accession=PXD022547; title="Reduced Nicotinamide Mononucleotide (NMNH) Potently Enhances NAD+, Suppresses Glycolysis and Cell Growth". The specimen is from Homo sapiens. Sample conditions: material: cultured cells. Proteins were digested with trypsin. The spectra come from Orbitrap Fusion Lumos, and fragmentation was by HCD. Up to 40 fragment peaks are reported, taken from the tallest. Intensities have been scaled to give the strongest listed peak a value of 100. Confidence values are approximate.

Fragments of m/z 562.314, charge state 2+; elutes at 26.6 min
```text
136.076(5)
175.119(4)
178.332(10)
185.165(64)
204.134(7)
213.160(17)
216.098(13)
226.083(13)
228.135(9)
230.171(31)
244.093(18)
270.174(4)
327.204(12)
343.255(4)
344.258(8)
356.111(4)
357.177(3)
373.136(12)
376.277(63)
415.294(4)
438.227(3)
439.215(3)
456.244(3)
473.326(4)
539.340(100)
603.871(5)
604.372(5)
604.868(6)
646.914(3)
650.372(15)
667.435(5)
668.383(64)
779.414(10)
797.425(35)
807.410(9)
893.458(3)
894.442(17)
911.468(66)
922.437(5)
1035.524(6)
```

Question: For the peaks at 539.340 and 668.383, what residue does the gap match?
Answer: Observed 129.043, residue mass 129.043, matched to glutamate (E).

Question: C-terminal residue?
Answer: K, lysine.

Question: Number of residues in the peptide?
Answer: 7 amino acid residues.

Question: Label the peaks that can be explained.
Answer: imm Y at 136.076, a_2 at 185.165, b_2 at 213.160, internal NE-CO at 216.098, internal NE-H2O at 226.083, internal IN at 228.135, intact tag at 230.171, internal NE at 244.093, b_3 at 327.204, internal INE at 357.177, internal NEE at 373.136, y_1 at 376.277, b_4-NH3 at 439.215, b_4 at 456.244, y_2 at 539.340, y_3-H2O at 650.372, y_3 at 668.383, y_4-H2O at 779.414, y_4 at 797.425, y_5-H2O at 893.458, y_5-NH3 at 894.442, y_5 at 911.468

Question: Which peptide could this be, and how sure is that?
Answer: VINEEYK[+229.1629]
Match confidence: 99%
Other possibilities: none close

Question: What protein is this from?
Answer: Histone-binding protein RBBP4 (RBBP4, Q09028), residues 16 to 22; number of other genes with the same peptide: 1.